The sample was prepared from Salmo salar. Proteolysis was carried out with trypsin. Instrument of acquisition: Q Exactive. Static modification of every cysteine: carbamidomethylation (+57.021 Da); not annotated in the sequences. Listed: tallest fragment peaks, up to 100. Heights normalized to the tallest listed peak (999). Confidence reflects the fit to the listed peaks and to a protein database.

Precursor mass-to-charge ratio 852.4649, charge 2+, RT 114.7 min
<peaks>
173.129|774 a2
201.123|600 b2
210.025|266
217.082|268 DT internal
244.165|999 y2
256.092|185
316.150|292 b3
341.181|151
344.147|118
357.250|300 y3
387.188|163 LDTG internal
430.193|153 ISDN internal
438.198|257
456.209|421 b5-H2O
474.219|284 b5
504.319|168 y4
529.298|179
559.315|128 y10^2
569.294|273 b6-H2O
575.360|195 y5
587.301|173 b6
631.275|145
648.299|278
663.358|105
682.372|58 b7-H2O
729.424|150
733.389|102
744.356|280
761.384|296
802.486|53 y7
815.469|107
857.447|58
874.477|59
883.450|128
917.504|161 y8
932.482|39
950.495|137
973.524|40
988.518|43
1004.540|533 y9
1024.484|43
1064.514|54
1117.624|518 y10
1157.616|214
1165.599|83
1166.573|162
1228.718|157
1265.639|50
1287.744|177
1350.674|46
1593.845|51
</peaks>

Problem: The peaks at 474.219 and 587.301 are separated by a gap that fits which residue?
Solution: The peaks are 113.082 apart, matching leucine or isoleucine (L/I) with residue mass 113.084.

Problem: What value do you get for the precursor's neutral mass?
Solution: 1702.915 Da. Working: subtract the proton mass 1.00728 from the m/z, then multiply by 2.

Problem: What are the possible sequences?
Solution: SLDTGIISDNIAFLPK [99%]

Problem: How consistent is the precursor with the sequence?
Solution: Since the calculated m/z is 852.4644, the error works out to +0.6 ppm.